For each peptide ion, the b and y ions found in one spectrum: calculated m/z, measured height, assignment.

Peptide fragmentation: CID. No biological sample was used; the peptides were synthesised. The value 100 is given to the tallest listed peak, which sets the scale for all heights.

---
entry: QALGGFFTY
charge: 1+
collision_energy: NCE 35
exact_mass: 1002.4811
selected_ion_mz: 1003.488
peak_mz: [283.129, 313.187, 370.208, 427.230, 430.197, 574.298, 577.266, 634.287, 691.309, 721.367, 804.393, 822.414, 875.430]
intensity: [1, 1, 1, 3, 6, 21, 5, 4, 18, 37, 100, 41, 3]
assignment: ["y2+", "b3+", "b4+", "b5+", "y3+", "b6+", "y4+", "y5+", "y6+", "b7+", "y7+", "b8+", "y8+"]

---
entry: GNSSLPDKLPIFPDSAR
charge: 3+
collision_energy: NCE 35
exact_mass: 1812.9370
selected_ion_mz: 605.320
peak_mz: [172.072, 175.119, 224.611, 246.156, 259.104, 273.138, 333.188, 346.136, 346.672, 400.201, 448.215, 451.740, 456.743, 459.220, 505.269, 508.282, 545.268, 556.273, 561.811, 572.330, 635.346, 671.299, 678.370, 683.872, 692.336, 734.912, 741.385, 778.428, 784.901, 799.394, 805.420, 820.420, 821.944, 878.965, 902.473, 912.479, 1009.531, 1015.557, 1122.615, 1269.684, 1355.732]
intensity: [1, 1, 1, 1, 2, 16, 4, 1, 22, 1, 15, 58, 6, 17, 9, 1, 62, 2, 16, 4, 48, 1, 100, 2, 33, 16, 1, 17, 3, 3, 7, 1, 14, 1, 18, 24, 1, 1, 8, 5, 1]
assignment: ["b2+", "y1+", "y4++", "y2+", "b3+", "y5++", "y3+", "b4+", "y6++", "b8++", "y4+", "y8++", "b9++", "b5+", "b10++", "y9++", "y5+", "b6+", "b11++", "y10++", "b12++", "b7+", "y12++", "b13++", "y6+", "y13++", "b14++", "y14++", "b15++", "b8+", "y7+", "b16++", "y15++", "y16++", "y8+", "b9+", "b10+", "y9+", "b11+", "b12+", "y12+"]

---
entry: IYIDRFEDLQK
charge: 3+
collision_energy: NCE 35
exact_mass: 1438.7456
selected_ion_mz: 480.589
peak_mz: [147.113, 252.145, 275.171, 277.155, 316.666, 331.187, 388.255, 390.200, 390.239, 404.721, 468.251, 469.243, 503.282, 505.266, 525.764, 526.756, 582.306, 632.325, 647.327, 661.367, 663.838, 779.393, 808.435, 937.478, 1052.505, 1165.589]
intensity: [1, 1, 1, 9, 1, 1, 2, 1, 1, 1, 1, 1, 1, 1, 4, 3, 100, 1, 1, 1, 34, 1, 1, 1, 1, 1]
assignment: ["y1+", "y4++", "y2+", "b2+", "y5++", "b5++", "y3+", "y6++", "b3+", "b6++", "y7++", "b7++", "y4+", "b4+", "y8++", "b8++", "y9++", "y5+", "b10++", "b5+", "y10++", "y6+", "b6+", "b7+", "b8+", "b9+"]